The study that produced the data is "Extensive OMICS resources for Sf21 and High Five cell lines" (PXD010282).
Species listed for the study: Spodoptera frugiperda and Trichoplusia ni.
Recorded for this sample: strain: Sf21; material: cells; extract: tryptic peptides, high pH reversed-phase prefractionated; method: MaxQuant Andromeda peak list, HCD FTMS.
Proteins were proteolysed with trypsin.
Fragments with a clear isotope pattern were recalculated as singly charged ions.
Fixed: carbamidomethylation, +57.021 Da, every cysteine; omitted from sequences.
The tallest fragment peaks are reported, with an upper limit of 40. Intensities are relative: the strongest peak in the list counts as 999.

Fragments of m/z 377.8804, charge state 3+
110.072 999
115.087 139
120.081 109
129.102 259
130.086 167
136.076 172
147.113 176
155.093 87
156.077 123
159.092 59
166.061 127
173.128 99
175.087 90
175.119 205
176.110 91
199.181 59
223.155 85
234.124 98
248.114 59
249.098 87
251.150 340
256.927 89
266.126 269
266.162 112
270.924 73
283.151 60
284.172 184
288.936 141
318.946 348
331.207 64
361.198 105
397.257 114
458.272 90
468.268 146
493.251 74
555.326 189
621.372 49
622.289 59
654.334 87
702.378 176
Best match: HQINELLHK
Match confidence: very strong
Lower-ranked matches: none found
Molecular formula: C50H82N16O14
Calculated monoisotopic mass: 1130.6196 Da
Mass error: -0.2 ppm
Bonds covered: 6 of 8
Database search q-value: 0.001
Peak identities: imm H = 110.07, y1-H2O = 129.10, y1-NH3 = 130.09, y1 = 147.11, b2-H2O = 248.11, b2-NH3 = 249.10, b2 = 266.13, y2-H2O = 266.16, y2 = 284.17, b3-H2O = 361.20, y3 = 397.26, b4 = 493.25, y5-H2O = 621.37, b5 = 622.29